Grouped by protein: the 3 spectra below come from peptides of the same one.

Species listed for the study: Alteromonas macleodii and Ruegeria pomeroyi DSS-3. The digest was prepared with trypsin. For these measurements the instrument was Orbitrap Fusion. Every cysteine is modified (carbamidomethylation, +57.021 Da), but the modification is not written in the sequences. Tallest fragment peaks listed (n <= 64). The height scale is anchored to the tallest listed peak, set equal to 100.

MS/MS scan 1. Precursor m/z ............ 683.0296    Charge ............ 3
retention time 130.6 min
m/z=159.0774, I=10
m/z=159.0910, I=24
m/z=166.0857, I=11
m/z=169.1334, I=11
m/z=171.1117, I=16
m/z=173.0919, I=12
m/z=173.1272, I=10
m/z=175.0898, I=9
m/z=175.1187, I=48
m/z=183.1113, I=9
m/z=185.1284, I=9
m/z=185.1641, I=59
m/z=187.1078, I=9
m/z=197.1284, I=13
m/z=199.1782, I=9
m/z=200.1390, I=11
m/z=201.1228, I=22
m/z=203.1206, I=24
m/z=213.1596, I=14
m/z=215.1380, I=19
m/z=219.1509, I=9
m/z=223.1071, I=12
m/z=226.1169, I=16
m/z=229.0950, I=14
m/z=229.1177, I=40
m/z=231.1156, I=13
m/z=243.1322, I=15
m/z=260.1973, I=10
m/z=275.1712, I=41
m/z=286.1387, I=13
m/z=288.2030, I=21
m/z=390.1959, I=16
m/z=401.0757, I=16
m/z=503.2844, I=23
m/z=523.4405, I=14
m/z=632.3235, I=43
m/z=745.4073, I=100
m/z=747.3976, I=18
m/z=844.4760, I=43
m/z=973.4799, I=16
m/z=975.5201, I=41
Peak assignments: 275.17 y3; 390.20 y4; 503.28 y5; 632.32 y6; 745.41 y7; 844.48 y8; 975.52 y9; 213.16 b2; 973.48 b9; 200.14 y2-18; 201.12 y2-17; 185.16 a2; 187.11 int. VS; 203.12 int. VM-28; 215.14 int. LE-28; 229.12 int. EV; 231.12 int. VM; 243.13 int. LE; 286.14 int. IDG
First choice: IVSTSQEVEVMVLEIDGAK, fairly high

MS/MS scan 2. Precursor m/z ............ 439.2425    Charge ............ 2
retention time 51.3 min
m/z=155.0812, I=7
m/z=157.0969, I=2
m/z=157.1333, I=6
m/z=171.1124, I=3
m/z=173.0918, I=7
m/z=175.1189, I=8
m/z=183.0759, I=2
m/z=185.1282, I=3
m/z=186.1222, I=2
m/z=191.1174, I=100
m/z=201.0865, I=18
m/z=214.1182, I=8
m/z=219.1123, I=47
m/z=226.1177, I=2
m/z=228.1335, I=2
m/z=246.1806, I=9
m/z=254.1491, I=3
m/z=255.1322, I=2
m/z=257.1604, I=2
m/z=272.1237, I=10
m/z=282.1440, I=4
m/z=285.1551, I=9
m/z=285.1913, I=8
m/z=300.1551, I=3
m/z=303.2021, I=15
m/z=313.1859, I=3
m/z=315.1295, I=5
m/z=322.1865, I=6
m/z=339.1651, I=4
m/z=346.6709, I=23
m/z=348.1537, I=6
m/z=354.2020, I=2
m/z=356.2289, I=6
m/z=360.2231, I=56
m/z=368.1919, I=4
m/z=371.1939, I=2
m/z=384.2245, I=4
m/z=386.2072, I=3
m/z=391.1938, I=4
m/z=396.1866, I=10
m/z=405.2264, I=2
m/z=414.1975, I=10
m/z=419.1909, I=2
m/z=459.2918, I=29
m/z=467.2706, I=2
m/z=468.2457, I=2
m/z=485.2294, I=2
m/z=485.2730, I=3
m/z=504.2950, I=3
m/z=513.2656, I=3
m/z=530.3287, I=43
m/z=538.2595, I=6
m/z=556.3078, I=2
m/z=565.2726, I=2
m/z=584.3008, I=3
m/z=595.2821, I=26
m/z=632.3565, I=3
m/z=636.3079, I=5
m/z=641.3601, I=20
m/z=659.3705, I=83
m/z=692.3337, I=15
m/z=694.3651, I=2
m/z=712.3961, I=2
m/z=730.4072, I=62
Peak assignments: 246.18 y2; 303.20 y3; 360.22 y4; 459.29 y5; 530.33 y6; 659.37 y7; 730.41 y8; 219.11 b2; 348.15 b3; 419.19 b4; 285.19 y3-18; 641.36 y7-18; 712.40 y8-18; 191.12 a2; 391.19 a4; 157.10 int. VG; 171.11 int. AV; 173.09 int. AE-28; 183.08 int. AE-18; 201.09 int. AE; 214.12 int. VGG; 228.13 int. AVG; 272.12 int. AEA; 282.14 int. EAV-18; 285.16 int. AVGG; 300.16 int. EAV; 313.19 int. VGGV; 371.19 int. AEAV
First choice: FAEAVGGVK, high

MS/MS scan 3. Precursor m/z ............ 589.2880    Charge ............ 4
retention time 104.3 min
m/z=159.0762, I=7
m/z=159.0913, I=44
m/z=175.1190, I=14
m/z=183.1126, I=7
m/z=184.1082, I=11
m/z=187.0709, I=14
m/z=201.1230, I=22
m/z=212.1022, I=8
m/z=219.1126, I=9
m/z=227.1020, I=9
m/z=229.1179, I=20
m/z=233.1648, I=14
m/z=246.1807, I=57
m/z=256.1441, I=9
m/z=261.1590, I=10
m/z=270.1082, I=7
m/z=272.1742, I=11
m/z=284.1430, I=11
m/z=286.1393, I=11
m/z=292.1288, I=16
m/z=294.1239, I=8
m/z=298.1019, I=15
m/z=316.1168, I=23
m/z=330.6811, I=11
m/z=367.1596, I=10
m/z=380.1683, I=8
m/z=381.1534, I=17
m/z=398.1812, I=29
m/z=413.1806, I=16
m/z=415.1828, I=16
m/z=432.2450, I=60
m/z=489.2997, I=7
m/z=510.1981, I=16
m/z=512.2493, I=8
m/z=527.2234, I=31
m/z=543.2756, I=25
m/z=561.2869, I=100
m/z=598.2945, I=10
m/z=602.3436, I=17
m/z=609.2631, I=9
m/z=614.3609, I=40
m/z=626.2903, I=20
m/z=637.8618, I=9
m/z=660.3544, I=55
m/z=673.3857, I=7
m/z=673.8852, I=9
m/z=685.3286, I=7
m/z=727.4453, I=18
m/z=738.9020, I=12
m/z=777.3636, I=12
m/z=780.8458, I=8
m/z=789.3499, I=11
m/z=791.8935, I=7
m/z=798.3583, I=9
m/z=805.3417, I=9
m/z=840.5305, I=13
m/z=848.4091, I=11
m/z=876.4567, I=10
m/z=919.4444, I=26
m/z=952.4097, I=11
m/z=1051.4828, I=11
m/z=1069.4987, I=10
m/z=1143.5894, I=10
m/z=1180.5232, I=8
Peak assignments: 246.18 y2; 432.25 y4; 561.29 y5; 660.35 y6; 330.68 y6(2+); 1143.59 y11; 212.10 b2; 398.18 b3; 527.22 b4; 626.29 b5; 798.36 b14(2+); 543.28 y5-18; 380.17 b3-18; 381.15 b3-17; 510.20 b4-17; 609.26 b5-17; 789.35 b14-18(2+); 184.11 a2; 598.29 a5; 159.08 int. GT; 183.11 int. TV-18; 187.07 int. EG; 201.12 int. TV; 219.11 int. FA; 227.10 int. PE; 229.12 int. EV; 286.14 int. VEG; 413.18 int. PWE; 415.18 int. VEGE; 512.25 int. PWEV; 159.09 imm(W)
First choice: NPWEVFAETHPEGTVVEGEVK, high

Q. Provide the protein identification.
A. 30S ribosomal protein S1 (rpsA, Q5LVA0, Ruegeria pomeroyi).

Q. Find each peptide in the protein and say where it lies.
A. IVSTSQEVEVMVLEIDGAK (325-343), NPWEVFAETHPEGTVVEGEVK (356-376), FAEAVGGVK (445-453).

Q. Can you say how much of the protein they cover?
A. 49 of 558 amino acid residues (9%).